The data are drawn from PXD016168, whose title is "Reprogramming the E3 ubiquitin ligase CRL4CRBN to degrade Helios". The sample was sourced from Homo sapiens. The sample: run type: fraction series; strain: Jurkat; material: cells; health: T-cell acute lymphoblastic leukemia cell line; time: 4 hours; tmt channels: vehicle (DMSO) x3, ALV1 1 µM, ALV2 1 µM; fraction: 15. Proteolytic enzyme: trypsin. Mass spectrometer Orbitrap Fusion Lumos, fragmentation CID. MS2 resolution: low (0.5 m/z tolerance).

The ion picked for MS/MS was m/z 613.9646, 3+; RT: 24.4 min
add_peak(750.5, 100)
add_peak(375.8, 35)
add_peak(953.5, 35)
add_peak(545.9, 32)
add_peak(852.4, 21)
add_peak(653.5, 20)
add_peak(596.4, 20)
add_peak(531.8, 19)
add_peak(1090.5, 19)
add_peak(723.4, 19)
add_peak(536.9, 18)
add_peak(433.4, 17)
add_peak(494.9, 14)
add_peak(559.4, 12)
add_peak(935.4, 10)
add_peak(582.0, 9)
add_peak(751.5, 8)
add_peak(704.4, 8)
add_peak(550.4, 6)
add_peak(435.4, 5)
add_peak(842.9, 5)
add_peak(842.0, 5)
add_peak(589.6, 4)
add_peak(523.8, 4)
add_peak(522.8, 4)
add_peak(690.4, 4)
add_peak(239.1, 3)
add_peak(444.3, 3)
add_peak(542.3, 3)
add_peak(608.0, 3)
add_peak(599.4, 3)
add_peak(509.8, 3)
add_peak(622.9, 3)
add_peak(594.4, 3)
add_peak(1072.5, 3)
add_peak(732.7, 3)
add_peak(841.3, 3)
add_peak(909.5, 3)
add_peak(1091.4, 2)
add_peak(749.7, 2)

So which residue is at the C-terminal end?
That is lysine (K).

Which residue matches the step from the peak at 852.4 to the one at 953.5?
A residue mass of 101.0, that of threonine (T), matches the observed gap of 101.1.

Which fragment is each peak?
y(2)+ +GK[TMT6plex] (433.4); y(3)+ +Y (596.4); y(4)+ +G (653.5); y(5)+ +P (750.5); y(5)++ (375.8); y(6)++ +H (444.3); y(7)++ +T (494.9); y(8)++ +E (559.4); b(4)+ (723.4); b(5)+ +E (852.4); b(6)+ +T (953.5); b(7)+ +H (1090.5); b(7)++ (545.9); b(8)++ +P (594.4); b(9)++ +G (622.9); b(10)++ +Y (704.4); y(8)-H2O++ (550.4); b(6)-H2O+ (935.4); b(7)-H2O+ (1072.5); b(7)-H2O++ (536.9); y(5)+ isotope (751.5); b(7)+ isotope (1091.4)

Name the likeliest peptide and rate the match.
1. [TMT6plex]-C[Carbamidomethyl]SMDETHPGYGK[TMT6plex] - very strong, 99%

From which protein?
Phosphorylase b kinase gamma catalytic chain, liver/testis isoform (PHKG2, P15735), residues 201 to 212.

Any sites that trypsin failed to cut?
Zero missed sites.